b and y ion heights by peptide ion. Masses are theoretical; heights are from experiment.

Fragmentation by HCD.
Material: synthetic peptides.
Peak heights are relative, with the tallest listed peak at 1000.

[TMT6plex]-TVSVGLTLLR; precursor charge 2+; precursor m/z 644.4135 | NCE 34
175.119 1000 (y1)
288.203 70 (y2)
331.218 520 (b1)
386.258 30 (y7 2+)
401.287 60 (y3)
430.286 320 (b2)
502.335 60 (y4)
517.318 300 (b3)
615.419 50 (y5)
616.387 280 (b4)
672.440 270 (y6)
673.408 580 (b5)
771.509 150 (y7)
786.492 440 (b6)
858.541 540 (y8)
887.540 700 (b7)
957.609 550 (y9)
1000.624 310 (b8)
1113.708 260 (b9)

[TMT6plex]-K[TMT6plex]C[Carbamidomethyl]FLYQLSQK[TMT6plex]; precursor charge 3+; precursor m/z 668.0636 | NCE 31
252.671 10 (y2 2+)
294.218 30 (b1 2+)
296.187 20 (y3 2+)
352.729 10 (y4 2+)
374.233 60 (b2 2+)
376.276 230 (y1)
416.758 20 (y5 2+)
447.767 240 (b3 2+)
498.290 10 (y6 2+)
504.309 570 (b4 2+)
585.841 510 (b5 2+)
587.428 30 (b1)
591.366 720 (y3)
649.870 1000 (b6 2+)
704.450 440 (y4)
706.412 460 (b7 2+)
747.459 10 (b2)
749.928 170 (b8 2+)
813.958 50 (b9 2+)
832.509 220 (y5)
894.527 30 (b3)
995.572 200 (y6)
1007.611 70 (b4)
1108.656 40 (y7)
1170.675 70 (b5)
1255.725 20 (y8)
1298.733 40 (b6)
1411.817 20 (b7)
1415.755 20 (y9)
1498.849 10 (b8)

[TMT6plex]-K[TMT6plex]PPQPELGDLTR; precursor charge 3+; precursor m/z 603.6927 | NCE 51
175.119 1000 (y1)
276.167 170 (y2)
294.218 410 (b1 2+)
342.744 260 (b2 2+)
389.251 880 (y3)
391.270 30 (b3 2+)
455.300 350 (b4 2+)
503.826 20 (b5 2+)
504.278 80 (y4)
561.299 150 (y5)
568.347 80 (b6 2+)
587.428 400 (b1)
674.383 310 (y6)
684.481 20 (b2)
803.426 110 (y7)
900.479 360 (y8)
909.592 30 (b4)
1028.537 20 (y9)
1125.590 70 (y10)
1222.643 70 (y11)